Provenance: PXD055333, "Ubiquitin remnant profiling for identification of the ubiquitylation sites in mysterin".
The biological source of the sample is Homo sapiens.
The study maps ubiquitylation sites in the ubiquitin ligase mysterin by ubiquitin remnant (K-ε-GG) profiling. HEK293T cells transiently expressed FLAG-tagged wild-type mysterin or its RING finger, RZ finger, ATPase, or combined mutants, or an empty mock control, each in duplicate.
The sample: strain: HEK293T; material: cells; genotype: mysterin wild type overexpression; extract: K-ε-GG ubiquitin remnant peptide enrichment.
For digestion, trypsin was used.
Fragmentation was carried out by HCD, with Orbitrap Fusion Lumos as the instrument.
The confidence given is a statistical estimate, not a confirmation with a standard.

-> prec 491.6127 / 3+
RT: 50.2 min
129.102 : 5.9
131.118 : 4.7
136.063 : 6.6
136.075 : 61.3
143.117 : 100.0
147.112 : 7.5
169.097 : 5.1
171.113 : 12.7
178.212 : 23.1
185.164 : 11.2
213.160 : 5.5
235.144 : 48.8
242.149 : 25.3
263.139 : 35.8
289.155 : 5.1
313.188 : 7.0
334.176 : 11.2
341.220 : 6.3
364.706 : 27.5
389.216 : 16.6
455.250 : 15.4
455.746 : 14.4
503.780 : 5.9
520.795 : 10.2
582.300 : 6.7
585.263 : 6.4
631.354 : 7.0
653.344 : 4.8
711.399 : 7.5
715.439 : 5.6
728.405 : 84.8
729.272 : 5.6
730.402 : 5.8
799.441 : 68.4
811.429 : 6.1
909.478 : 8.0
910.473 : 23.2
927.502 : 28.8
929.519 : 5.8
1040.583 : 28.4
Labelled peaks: 147.112 y1, 389.216 y4, 631.354 y5, 728.405 y6, 364.706 y6²⁺, 799.441 y7, 927.502 y8, 1040.583 y9, 520.795 y9²⁺, 171.113 b2, 334.176 b3, 129.102 y1-H2O, 910.473 y8-NH3, 455.746 y8-NH3²⁺, 143.117 a2, 169.097 AP internal, 185.164 VI-CO internal, 213.160 VI internal, 235.144 YV-CO internal, 242.149 IQ internal, 263.139 YV internal, 313.188 IQA internal, 341.220 VIQ internal, 582.300 PK[GG]GGQ internal, 136.075 imm. Y
Peptide matches:
  GIYVIQAPK[GG]GGQK (prob. 0.99)
Modified residues: a diglycine remnant of ubiquitin on K9
Formula: C66H109N19O19
Theoretical neutral mass: 1471.8147 Da
Error: +1.1 ppm
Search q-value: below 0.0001
Residues the ladder does not order: G1-I2, G10-Q12